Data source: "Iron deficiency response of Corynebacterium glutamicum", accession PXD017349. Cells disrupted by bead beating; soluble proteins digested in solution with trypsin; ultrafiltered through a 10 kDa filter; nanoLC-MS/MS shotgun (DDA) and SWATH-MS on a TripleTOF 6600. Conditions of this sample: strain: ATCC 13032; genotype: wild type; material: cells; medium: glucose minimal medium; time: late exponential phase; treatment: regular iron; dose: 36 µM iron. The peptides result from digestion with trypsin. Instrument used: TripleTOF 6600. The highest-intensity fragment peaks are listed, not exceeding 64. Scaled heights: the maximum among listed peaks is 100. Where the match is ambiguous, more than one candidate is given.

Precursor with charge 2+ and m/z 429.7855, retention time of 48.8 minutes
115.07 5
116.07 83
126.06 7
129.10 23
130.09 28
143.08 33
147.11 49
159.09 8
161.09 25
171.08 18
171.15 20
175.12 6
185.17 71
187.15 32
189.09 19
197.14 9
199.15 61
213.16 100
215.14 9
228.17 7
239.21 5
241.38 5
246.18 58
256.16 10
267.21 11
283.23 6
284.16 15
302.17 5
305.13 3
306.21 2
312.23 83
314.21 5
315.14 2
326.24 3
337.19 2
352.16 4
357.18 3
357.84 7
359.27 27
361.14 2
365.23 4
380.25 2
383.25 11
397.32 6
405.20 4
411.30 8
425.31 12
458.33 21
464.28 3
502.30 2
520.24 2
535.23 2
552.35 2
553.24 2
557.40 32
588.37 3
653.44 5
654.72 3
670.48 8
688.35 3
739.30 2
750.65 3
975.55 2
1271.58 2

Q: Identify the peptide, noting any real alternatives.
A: STIVVLVK
Confidence in the match: 0.99

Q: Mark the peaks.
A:
129.10  y1-H2O
130.09  y1-NH3
147.11  y1
161.09  a2
171.08  b2-H2O
189.09  b2
228.17  y2-H2O
246.18  y2
284.16  b3-H2O
302.17  b3
312.23  internal-IVV
359.27  y3
411.30  internal-VVLV
425.31  internal-IVVL
458.33  y4
557.40  y5
670.48  y6